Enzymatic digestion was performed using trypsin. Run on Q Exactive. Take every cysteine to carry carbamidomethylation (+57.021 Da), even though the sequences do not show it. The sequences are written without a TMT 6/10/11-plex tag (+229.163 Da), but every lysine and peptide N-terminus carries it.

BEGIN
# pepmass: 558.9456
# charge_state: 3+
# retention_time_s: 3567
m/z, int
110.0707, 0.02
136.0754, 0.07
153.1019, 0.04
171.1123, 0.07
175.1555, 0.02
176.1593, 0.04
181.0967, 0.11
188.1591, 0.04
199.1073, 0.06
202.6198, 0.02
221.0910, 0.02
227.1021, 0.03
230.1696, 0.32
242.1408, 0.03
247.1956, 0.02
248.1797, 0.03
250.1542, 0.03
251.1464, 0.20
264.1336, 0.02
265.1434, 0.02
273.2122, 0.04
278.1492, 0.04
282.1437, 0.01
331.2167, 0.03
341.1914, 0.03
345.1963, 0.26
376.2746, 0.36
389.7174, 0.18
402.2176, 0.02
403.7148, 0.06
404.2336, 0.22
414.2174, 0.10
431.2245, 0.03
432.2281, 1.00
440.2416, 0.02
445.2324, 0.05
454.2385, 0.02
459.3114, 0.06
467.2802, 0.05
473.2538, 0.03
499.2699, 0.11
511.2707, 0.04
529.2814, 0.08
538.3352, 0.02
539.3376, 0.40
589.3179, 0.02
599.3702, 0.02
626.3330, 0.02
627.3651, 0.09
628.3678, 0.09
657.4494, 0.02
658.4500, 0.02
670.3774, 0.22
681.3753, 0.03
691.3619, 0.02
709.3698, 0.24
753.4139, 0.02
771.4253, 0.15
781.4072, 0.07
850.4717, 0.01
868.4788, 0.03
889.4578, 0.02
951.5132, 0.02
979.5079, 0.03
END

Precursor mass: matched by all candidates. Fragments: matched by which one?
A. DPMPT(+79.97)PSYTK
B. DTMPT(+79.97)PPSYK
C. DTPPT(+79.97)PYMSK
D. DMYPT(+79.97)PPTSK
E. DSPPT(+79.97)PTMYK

DSPPT(+79.97)PTMYK (E).

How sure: 0.99
Labelled peaks:
| m/z | ion |
|---|---|
| 136.0754 | Y immonium |
| 171.1123 | internal PT-28 |
| 181.0967 | internal PT-18 |
| 199.1073 | internal PT |
| 230.1696 | whole tag |
| 264.1336 | internal SPP-18 |
| 282.1437 | internal SPP |
| 345.1963 | b1 |
| 376.2746 | y1 |
| 404.2336 | a2 |
| 414.2174 | b2-18 |
| 432.2281 | b2 |
| 511.2707 | b3-18 |
| 529.2814 | b3 |
| 539.3376 | y2 |
| 626.3330 | b4 |
| 670.3774 | y3 |
| 709.3698 | b5-98 |
| 753.4139 | y4-18 |
| 771.4253 | y4 |
| 850.4717 | y5-18 |
| 868.4788 | y5 |
| 951.5132 | y6-98 |